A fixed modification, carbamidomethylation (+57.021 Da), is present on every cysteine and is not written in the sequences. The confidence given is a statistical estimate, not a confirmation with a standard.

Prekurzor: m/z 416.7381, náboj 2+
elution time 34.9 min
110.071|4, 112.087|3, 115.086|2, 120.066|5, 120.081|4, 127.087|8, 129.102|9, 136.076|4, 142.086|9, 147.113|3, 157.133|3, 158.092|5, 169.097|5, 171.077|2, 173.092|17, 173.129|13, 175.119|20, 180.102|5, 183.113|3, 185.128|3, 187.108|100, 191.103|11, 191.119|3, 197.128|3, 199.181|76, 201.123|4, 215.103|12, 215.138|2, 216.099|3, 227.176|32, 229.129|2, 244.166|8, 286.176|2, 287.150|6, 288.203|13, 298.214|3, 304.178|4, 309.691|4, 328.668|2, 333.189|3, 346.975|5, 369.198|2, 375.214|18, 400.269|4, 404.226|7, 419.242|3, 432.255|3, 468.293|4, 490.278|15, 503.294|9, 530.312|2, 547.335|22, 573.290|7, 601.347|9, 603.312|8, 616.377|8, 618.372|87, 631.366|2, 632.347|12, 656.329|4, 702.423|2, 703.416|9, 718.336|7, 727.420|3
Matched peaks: 147.11 y1 +K; 244.17 y2 +P; 400.27 y3 +R; 547.34 y4 +F; 618.37 y5 +A; 309.69 y5^2; 215.10 b2 +DV; 129.10 y1-H2O; 530.31 y4-NH3; 601.35 y5-NH3; 187.11 a2; 375.21 int. AFR; 112.09 immonium R-NH3; 120.08 immonium F
Ranking:
- DVAFRPK | confident, 99%
Modifications: none | Molecular formula: C38H61N11O10 | Monoisotopic mass: 831.4603 Da | Error: +1.6 ppm | Matched intensity: 42% | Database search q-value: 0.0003 | Protein: Haloalkane dehalogenase 2 (dhmA2, P9WMS1) | Location: 238-244

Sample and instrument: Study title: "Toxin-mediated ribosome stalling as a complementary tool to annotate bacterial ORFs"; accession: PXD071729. Sample origin: Mycobacterium tuberculosis H37Rv. Proteolytic enzyme: trypsin. The mass spectrometer was Orbitrap Eclipse.